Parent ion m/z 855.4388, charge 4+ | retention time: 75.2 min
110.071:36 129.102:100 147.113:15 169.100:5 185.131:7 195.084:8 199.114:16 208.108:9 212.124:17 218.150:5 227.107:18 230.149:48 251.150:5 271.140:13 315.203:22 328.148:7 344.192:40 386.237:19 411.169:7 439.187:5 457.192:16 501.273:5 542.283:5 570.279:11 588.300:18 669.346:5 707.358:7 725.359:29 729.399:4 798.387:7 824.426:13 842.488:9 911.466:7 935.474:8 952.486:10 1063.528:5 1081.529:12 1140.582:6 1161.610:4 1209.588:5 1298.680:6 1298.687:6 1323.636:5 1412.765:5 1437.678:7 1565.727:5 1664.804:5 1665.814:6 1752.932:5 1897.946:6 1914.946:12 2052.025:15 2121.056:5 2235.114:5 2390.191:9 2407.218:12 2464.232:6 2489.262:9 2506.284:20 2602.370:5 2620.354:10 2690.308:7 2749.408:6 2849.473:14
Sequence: TKNPETEIVEILHHLVQNNQEQVHSDAPAK
Assignment confidence: confident
Could also be: none found
Precursor error: -0.5 ppm; Bond coverage: 22 of 29; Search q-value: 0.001; Measured neutral mass: 3417.726 Da
Explained peaks: 147.113 = y1; 218.150 = y2; 315.203 = y3; 386.237 = y4; 501.273 = y5; 588.300 = y6; 725.359 = y7; 824.426 = y8; 952.486 = y9; 1081.529 = y10; 1209.588 = y11; 1323.636 = y12; 1437.678 = y13; 1565.727 = y14; 1664.804 = y15; 1914.946 = y17; 2052.025 = y18; 2407.218 = y21; 2506.284 = y22; 2849.473 = y25; 230.149 = b2; 344.192 = b3; 570.279 = b5; 129.102 = y1-18; 707.358 = y7-18; 935.474 = y9-17; 1063.528 = y10-18; 1897.946 = y17-17; 2390.191 = y21-17; 2489.262 = y22-17; 2602.370 = y23-17; 212.124 = b4-18^2; 251.150 = int(LH); 457.192 = int(PETE); 669.346 = int(PETEIV); 110.071 = imm. H; 1665.814 = y15 13C

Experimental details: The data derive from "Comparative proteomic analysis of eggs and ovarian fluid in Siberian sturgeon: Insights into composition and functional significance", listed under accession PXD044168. The sample originates from Acipenser baerii. Proteolysis was carried out with trypsin. MS instrument: Orbitrap Exploris 480.